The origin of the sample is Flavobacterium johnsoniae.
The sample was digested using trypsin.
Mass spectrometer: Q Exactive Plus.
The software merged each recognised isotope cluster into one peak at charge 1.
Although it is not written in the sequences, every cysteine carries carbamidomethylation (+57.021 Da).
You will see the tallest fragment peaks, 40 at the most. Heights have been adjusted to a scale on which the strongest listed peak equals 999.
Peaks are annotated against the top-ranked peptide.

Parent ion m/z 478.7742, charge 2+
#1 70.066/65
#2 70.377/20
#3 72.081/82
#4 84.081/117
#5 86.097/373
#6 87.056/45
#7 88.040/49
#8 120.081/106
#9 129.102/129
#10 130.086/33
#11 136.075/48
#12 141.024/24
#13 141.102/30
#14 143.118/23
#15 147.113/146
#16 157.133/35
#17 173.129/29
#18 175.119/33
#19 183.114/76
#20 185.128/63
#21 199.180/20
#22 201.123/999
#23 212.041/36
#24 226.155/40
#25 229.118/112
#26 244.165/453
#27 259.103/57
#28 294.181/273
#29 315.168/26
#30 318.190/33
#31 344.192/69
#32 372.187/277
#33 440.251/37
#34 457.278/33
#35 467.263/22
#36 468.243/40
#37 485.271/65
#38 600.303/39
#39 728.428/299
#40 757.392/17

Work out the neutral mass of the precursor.
955.534 Da, calculated as (m/z − 1.00728) × 2.

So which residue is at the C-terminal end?
Lysine, symbol K.

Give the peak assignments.
70.066 = imm P, 84.081 = imm K-NH3, 86.097 = imm L/I, 87.056 = imm N, 88.040 = a(1), 129.102 = y(1)-H2O, 130.086 = y(1)-NH3, 147.113 = y(1), 201.123 = a(2), 226.155 = y(2)-H2O, 229.118 = b(2), 244.165 = y(2), 259.103 = internal GSN, 315.168 = internal SNL, 372.187 = internal LGSN, 600.303 = b(6), 728.428 = y(7)

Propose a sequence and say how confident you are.
DLGSNLIPK (strong)

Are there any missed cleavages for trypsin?
Zero.

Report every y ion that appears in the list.
y1, y2 and y7.

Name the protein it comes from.
DUF4876 domain-containing protein (SAMN05444388_10946, A0A1M5RXL0), residues 370 to 378.

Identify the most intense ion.
Peak at m/z 201.123, assigned a(2): the first 2 residues (DL), charge 1+, minus CO.